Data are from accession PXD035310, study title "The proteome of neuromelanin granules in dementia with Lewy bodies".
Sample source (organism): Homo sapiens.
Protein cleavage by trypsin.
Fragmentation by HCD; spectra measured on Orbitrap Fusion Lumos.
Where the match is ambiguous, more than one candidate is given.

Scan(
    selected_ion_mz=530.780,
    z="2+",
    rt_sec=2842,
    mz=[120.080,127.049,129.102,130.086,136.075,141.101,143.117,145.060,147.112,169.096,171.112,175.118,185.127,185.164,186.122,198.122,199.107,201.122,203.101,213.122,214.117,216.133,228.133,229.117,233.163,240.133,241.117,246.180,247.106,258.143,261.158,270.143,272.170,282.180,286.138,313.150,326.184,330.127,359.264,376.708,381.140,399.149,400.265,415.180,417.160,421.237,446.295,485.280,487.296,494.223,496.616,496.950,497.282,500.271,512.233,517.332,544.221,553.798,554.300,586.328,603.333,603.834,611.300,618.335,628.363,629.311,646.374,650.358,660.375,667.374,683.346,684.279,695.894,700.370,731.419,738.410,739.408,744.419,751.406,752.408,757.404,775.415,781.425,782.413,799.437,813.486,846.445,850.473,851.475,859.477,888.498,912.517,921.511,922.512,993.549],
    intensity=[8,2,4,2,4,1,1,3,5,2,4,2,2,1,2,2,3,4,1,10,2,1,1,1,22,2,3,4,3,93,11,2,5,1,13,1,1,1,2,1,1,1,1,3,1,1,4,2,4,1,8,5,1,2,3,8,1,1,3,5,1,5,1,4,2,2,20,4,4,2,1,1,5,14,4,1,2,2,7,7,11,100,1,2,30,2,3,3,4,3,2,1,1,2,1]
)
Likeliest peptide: (cam)-DIEEASLVK
Match confidence: leaning
Competing matches: D(cam)IEEASLVK - doubtful
Positional isomers that this scan does not fully resolve.
Protein match: Neurofilament medium polypeptide (NEFM, P07197)
Residues: 209-217
Precursor neutral mass: 1059.545 Da
Labelled peaks, taking the likeliest candidate:
129.102	y1-H2O
130.086	y1-NH3
145.060	a1
147.112	y1
201.122	int. SL
246.180	y2
258.143	a2
286.138	b2
330.127	int. EEA
359.264	y3
415.180	b3
417.160	int. EEAS
446.295	y4
517.332	y5
544.221	b4
628.363	y6-H2O
646.374	y6
684.279	b6-H2O
757.404	y7-H2O
775.415	y7
888.498	y8